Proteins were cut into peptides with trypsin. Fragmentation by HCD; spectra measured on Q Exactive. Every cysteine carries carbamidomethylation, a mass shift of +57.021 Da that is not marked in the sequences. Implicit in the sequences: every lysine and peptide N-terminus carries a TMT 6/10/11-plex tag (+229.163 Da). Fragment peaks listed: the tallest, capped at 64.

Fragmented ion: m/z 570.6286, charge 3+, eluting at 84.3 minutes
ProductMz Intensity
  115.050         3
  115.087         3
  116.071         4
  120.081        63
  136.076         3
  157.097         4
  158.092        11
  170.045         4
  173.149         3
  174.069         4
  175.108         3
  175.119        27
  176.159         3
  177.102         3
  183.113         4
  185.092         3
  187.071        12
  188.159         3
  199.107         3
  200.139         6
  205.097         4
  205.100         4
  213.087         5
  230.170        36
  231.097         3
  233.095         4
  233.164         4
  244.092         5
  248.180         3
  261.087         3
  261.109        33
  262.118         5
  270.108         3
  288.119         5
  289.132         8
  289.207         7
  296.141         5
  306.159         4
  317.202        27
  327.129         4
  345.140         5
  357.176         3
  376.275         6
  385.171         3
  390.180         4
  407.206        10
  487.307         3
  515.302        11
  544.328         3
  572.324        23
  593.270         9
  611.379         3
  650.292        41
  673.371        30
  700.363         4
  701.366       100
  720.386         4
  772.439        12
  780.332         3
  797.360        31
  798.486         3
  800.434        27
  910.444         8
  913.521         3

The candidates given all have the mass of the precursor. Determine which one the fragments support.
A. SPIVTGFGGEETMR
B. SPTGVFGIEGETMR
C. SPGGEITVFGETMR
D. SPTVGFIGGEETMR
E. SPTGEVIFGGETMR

E fits best. Matched b and y fragment ions: 4 for A, 7 for B, 5 for C, 5 for D and 13 for E.

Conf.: 0.99
Peaks accounted for:
175.119,y1 +R
306.159,y2 +M
407.206,y3 +T
593.270,y5 +GE
650.292,y6 +G
797.360,y7 +F
910.444,y8 +I
317.202,b1 +S
515.302,b3 +PT
572.324,b4 +G
701.366,b5 +E
800.434,b6 +V
913.521,b7 +I
158.092,y1-NH3
289.132,y2-NH3
390.180,y3-NH3
780.332,y7-NH3
289.207,a1
487.307,a3
544.328,a4
673.371,a5
772.439,a6
115.050,int. GG
177.102,int. FG-CO
187.071,int. GE
199.107,int. PT
205.097,int. FG
205.100,int. TM-CO
213.087,int. ET-H2O
231.097,int. ET
233.095,int. TM
244.092,int. GGE
262.118,int. FGG
270.108,int. TGE-H2O
288.119,int. TGE
345.140,int. GGET
385.171,int. PTGE
120.081,immonium F
230.170,intact tag